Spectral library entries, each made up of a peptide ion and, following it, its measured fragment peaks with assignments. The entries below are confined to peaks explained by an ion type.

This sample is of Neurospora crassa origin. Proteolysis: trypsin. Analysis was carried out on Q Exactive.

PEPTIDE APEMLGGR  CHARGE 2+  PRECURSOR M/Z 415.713
102.056	117	immonium E
112.087	192	immonium R-NH3
141.102	368	a2
158.093	278	y1-NH3
169.098	336	b2
175.119	999	y1
272.136	108	y3-NH3
289.163	220	y3
380.197	160	y7++
533.288	565	y5
644.319	98	y6-H2O
662.330	524	y6
Reliability: 99%

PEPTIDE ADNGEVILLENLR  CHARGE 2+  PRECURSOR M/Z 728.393
102.055	226	immonium E
112.087	112	immonium R-NH3
158.093	112	y1-NH3
159.077	184	a2
175.119	749	y1
187.072	287	b2
284.087	112	b3-NH3
286.140	157	int. GEV
287.102	108	int. DNG
288.204	126	y2
301.115	334	b3
385.219	108	y3-NH3
402.247	255	y3
470.150	172	b5-NH3
531.291	327	y4
644.376	489	y5
757.461	729	y6
870.543	999	y7
969.613	577	y8
1155.675	122	y10
Reliability: 99%